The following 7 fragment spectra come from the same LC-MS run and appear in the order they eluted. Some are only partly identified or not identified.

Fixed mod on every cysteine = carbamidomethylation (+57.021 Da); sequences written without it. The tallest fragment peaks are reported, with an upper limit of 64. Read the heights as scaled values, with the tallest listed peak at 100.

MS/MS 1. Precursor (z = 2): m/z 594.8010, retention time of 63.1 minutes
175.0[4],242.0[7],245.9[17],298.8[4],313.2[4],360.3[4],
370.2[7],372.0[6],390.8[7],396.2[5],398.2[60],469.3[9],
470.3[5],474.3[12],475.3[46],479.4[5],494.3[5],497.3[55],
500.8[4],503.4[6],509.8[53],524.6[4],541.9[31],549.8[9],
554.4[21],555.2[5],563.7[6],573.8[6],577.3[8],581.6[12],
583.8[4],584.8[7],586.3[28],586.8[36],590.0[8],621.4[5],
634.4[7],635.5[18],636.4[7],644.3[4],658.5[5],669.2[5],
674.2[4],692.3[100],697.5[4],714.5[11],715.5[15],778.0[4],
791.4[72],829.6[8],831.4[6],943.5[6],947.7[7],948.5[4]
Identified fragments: 175.0 -> y1, 245.9 -> y2, 360.3 -> y3, 475.3 -> y4, 635.5 -> y5, 692.3 -> y6, 791.4 -> y7, 396.2 -> y7^2, 474.3 -> y9^2, 509.8 -> y10^2, 398.2 -> b5, 497.3 -> b6, 554.4 -> b7, 714.5 -> b8, 829.6 -> b9, 943.5 -> b10, 479.4 -> b6-H2O, 370.2 -> a5, 469.3 -> a6, 555.2 -> b7 isotope, 636.4 -> y5 isotope
Best match: GIAGVVGCN[Deamidated]NAR (80%); else GIAGVVGCNN[Deamidated]AR (20%)

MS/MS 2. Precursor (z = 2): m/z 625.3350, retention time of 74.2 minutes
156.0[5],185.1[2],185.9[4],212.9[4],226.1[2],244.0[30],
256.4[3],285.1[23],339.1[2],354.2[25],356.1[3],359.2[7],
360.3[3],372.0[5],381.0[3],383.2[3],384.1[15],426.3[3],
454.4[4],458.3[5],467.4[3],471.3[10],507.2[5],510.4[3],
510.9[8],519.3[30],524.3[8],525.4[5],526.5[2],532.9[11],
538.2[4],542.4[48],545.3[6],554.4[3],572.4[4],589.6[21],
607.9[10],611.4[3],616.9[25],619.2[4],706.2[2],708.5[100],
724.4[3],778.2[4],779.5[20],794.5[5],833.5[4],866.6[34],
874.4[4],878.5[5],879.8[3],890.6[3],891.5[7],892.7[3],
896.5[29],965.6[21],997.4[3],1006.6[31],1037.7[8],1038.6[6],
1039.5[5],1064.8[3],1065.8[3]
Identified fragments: 156.0 -> y1, 354.2 -> y3, 467.4 -> y4, 554.4 -> y5, 708.5 -> y7, 779.5 -> y8, 866.6 -> y9, 965.6 -> y10, 532.9 -> y11^2, 285.1 -> b3, 384.1 -> b4, 471.3 -> b5, 542.4 -> b6, 896.5 -> b10, 454.4 -> b5-NH3, 524.3 -> b6-H2O, 878.5 -> b10-H2O
Best match: GQVVSAPGSITPH (99%)

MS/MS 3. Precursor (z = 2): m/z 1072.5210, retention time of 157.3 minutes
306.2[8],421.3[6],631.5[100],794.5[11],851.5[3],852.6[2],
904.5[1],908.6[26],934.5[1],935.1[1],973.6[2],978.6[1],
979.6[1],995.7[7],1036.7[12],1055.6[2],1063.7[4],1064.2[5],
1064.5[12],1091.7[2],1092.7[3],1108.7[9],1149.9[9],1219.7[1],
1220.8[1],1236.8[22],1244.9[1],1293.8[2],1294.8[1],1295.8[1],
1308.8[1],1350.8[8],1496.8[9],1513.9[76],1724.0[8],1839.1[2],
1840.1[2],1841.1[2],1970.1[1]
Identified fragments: 306.2 -> y2, 421.3 -> y3, 631.5 -> y5, 794.5 -> y6, 851.5 -> y7, 908.6 -> y8, 1036.7 -> y9, 1149.9 -> y10, 995.7 -> b8, 1108.7 -> b9, 1236.8 -> b10, 1293.8 -> b11, 1350.8 -> b12, 1513.9 -> b13, 1724.0 -> b15, 1839.1 -> b16, 1970.1 -> b17, 978.6 -> b8-NH3, 1091.7 -> b9-NH3, 1219.7 -> b10-NH3, 1496.8 -> b13-NH3, 1063.7 -> prec-H2O^2, 852.6 -> y7 isotope, 1220.8 -> b10-NH3 isotope, 1294.8 -> b11 isotope, 1840.1 -> b16 isotope
Best match: N[Deamidated]YFVEQNVIQGGYPLDMR (55%); else NYFVEQN[Deamidated]VIQGGYPLDMR (25%); else NYFVEQ[Deamidated]NVIQGGYPLDMR (10%)

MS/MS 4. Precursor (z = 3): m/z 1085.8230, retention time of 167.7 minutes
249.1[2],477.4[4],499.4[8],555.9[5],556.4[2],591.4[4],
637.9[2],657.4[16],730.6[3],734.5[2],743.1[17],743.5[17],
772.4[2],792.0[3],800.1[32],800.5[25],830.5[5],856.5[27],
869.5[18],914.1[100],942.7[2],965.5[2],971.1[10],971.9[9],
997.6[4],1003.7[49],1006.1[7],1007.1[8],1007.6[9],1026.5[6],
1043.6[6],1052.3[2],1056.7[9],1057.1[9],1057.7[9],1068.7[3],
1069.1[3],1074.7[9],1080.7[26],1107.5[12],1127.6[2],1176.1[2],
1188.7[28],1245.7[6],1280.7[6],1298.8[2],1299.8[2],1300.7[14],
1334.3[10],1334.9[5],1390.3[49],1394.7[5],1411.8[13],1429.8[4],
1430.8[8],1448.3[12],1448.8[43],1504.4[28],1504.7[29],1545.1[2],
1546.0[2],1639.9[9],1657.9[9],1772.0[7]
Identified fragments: 657.4 -> y5, 772.4 -> y6, 869.5 -> y7, 997.6 -> y8, 499.4 -> y8^2, 555.9 -> y9^2, 743.1 -> y12^2, 800.1 -> y13^2, 856.5 -> y14^2, 914.1 -> y15^2, 1006.1 -> y17^2, 1056.7 -> y18^2, 1107.5 -> y19^2, 1188.7 -> y20^2, 1390.3 -> y23^2, 1504.7 -> y25^2, 1052.3 -> y26^3, 249.1 -> b2, 477.4 -> b4, 591.4 -> b5, 1043.6 -> b8, 1245.7 -> b10, 1429.8 -> b12, 1657.9 -> b14, 1772.0 -> b15, 734.5 -> b6-NH3, 1026.5 -> b8-NH3, 1127.6 -> b9-NH3, 1298.8 -> b11-H2O, 1411.8 -> b12-H2O, 1639.9 -> b14-H2O, 1299.8 -> b11-H2O isotope
Best match: TFLDNCEYTTAIDINPNYIKPN[Deamidated]GMMYR (98%)

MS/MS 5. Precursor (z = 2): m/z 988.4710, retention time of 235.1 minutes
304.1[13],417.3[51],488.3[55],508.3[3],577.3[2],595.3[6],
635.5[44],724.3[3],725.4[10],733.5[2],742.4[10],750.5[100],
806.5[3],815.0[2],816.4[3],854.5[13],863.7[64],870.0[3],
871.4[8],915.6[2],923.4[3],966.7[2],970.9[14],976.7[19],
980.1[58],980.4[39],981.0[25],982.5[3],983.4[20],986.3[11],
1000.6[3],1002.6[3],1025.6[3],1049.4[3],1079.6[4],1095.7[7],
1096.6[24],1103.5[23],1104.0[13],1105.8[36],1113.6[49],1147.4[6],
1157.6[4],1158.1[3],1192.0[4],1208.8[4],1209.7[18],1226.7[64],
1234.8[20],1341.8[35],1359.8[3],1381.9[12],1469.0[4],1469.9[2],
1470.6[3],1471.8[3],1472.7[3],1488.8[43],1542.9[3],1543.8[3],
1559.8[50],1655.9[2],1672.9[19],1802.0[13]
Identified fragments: 304.1 -> y2, 417.3 -> y3, 488.3 -> y4, 635.5 -> y5, 750.5 -> y6, 863.7 -> y7, 976.7 -> y8, 1105.8 -> y9, 1234.8 -> y10, 1381.9 -> y11, 1469.0 -> y12, 508.3 -> b4, 595.3 -> b5, 742.4 -> b6, 871.4 -> b7, 1000.6 -> b8, 1113.6 -> b9, 1226.7 -> b10, 1341.8 -> b11, 1488.8 -> b12, 1559.8 -> b13, 1672.9 -> b14, 1802.0 -> b15, 733.5 -> y6-NH3, 577.3 -> b5-H2O, 724.3 -> b6-H2O, 725.4 -> b6-NH3, 854.5 -> b7-NH3, 982.5 -> b8-H2O, 983.4 -> b8-NH3, 1095.7 -> b9-H2O, 1096.6 -> b9-NH3, 1208.8 -> b10-H2O, 1209.7 -> b10-NH3, 1471.8 -> b12-NH3, 1542.9 -> b13-NH3, 1655.9 -> b14-NH3, 980.4 -> prec-NH3^2, 1469.9 -> y12 isotope, 1472.7 -> b12-NH3 isotope, 1543.8 -> b13-NH3 isotope
Best match: MN[Deamidated]FNSFEEILDFAIER (65%); else MNFN[Deamidated]SFEEILDFAIER (30%)

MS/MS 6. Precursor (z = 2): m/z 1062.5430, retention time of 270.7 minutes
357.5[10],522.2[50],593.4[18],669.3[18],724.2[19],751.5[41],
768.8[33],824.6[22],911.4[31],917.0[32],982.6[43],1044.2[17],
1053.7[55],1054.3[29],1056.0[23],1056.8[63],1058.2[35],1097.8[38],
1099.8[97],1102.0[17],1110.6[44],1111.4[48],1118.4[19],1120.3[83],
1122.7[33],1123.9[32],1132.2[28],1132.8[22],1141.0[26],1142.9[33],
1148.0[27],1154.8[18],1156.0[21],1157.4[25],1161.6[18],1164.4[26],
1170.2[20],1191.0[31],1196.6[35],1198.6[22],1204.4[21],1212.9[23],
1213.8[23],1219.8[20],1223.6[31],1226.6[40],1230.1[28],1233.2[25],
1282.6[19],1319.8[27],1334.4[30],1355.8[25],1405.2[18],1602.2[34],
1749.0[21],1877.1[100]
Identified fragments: 522.2 -> y4, 593.4 -> y5, 751.5 -> y7, 911.4 -> y8, 982.6 -> y9, 1355.8 -> y14, 768.8 -> b7, 1212.9 -> b13, 1749.0 -> b18, 357.5 -> y3-H2O, 669.3 -> b6 or y14-H2O^2
Best match: EVDVLIVGGGMAACGTAFEVK via the M+1 peak (90%)

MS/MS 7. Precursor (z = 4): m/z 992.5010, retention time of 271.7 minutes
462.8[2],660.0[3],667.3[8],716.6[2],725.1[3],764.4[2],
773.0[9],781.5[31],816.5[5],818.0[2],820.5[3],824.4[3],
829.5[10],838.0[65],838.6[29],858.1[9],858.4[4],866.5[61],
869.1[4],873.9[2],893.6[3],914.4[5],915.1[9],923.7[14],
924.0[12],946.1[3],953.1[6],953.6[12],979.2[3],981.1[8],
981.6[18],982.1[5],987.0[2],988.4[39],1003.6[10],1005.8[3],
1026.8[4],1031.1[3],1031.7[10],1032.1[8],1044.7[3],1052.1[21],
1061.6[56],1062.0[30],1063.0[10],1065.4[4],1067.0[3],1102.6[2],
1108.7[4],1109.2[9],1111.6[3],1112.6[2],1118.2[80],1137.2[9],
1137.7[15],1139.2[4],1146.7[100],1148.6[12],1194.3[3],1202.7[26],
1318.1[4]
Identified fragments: 816.5 -> y14^2, 953.1 -> y16^2, 1003.6 -> y17^2, 1202.7 -> y21^2, 781.5 -> b7, 838.6 -> b8, 838.0 -> b16^2, 866.5 -> b17^2, 1031.1 -> b20^2, 1052.1 -> y18-H2O^2, 1137.2 -> y20-H2O^2, 820.5 -> b8-H2O
Best match: LGMNHPMGPLTLADLIGLDTCLAIMETLYEGFKDSK via the M+2 peak (80%); else LGMN[Deamidated]HPMGPLTLADLIGLDTCLAIMETLYEGFKDSK via the M+1 peak (10%)

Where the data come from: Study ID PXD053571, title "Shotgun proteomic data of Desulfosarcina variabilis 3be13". Sample: Desulfosarcina variabilis str. Montpellier. The sample: strain: 3be13; material: cell pellet. Enzyme used for proteolysis: trypsin. Run on Bruker Daltonics amaZon series. Fragment masses are of low resolution, good to about 0.5 m/z.